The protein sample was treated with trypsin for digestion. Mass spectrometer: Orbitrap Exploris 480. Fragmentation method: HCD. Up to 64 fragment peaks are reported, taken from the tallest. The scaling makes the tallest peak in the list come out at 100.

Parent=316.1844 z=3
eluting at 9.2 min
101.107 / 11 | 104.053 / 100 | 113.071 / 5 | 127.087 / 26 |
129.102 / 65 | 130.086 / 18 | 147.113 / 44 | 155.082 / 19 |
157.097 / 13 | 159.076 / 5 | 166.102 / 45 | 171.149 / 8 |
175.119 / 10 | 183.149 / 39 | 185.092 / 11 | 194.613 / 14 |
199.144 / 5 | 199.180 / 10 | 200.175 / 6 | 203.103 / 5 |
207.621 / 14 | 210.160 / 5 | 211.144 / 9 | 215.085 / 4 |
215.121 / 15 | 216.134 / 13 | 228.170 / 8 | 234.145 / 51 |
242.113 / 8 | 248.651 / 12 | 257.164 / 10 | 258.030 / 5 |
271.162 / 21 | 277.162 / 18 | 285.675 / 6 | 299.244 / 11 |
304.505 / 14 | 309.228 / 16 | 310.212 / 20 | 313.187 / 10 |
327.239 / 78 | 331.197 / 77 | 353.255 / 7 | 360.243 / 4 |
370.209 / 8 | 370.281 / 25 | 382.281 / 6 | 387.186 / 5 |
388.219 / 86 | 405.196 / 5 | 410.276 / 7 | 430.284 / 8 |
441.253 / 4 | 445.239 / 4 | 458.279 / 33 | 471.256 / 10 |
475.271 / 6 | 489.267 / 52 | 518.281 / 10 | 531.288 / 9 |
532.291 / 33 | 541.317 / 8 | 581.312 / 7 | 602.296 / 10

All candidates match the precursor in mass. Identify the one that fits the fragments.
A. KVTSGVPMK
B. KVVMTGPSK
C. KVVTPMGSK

KVVMTGPSK, option B. How many b and y ions match? 3 for A, 10 for B and 4 for C.

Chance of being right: 0.99
Fragment annotation:
147.11 y1
234.15 y2
331.20 y3
166.10 y3(2+)
388.22 y4
194.61 y4(2+)
489.27 y5
228.17 b2
327.24 b3
458.28 b4
129.10 y1-H2O
130.09 y1-NH3
216.13 y2-H2O
313.19 y3-H2O
157.10 y3-H2O(2+)
370.21 y4-H2O
471.26 y5-H2O
602.30 y6-H2O
210.16 b2-H2O
211.14 b2-NH3
309.23 b3-H2O
310.21 b3-NH3
441.25 b4-NH3
541.32 b5-H2O
271.16 b5-H2O(2+)
101.11 a1
200.18 a2
299.24 a3
430.28 a4
127.09 internal-GP-CO
155.08 internal-GP
159.08 internal-TG
171.15 internal-VV-CO
185.09 internal-PS
199.14 internal-VV
242.11 internal-GPS
104.05 imm(M)